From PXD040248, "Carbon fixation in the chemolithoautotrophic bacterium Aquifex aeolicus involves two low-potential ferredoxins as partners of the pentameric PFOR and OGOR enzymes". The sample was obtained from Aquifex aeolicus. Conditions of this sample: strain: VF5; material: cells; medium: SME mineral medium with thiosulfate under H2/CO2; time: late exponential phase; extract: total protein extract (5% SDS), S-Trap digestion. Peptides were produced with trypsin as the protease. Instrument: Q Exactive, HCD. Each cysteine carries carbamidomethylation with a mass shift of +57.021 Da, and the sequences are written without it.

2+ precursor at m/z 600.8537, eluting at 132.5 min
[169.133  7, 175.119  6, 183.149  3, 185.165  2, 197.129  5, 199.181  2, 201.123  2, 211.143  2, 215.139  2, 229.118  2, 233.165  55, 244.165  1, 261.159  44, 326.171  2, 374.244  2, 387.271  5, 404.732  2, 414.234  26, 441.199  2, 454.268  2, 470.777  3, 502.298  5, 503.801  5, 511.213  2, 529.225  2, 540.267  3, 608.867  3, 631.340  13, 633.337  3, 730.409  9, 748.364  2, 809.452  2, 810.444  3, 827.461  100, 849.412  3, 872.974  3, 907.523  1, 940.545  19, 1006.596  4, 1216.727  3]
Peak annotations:
169.133,internal-PV-CO
175.119,y(1)+
183.149,internal-IP-CO
197.129,internal-PV
201.123,internal-VE-CO
211.143,internal-IP
229.118,internal-VE
233.165,a(2)+
261.159,b(2)+
326.171,internal-PVE
374.244,b(3)+
387.271,y(3)+
414.234,y(7)++
441.199,internal-PVED
470.777,y(8)++
502.298,y(4)+
540.267,internal-PVEDV
631.340,y(5)+
730.409,y(6)+
809.452,y(7)-H2O+
827.461,y(7)+
940.545,y(8)+
Possible sequences:
1. FIIPVEDVIR	0.99
Elemental formula: C57H93N13O15
Error: +1.2 ppm
Explained intensity: 88%
Cleavages seen: 7 of 9
Protein match: Nitrogen regulatory protein P-II (glnB, O66513)
Location: 92-101
Organism: Aquifex aeolicus
Cleavage: one end was not made by the enzyme
Residues the ladder does not order: F1-I2, V8-I9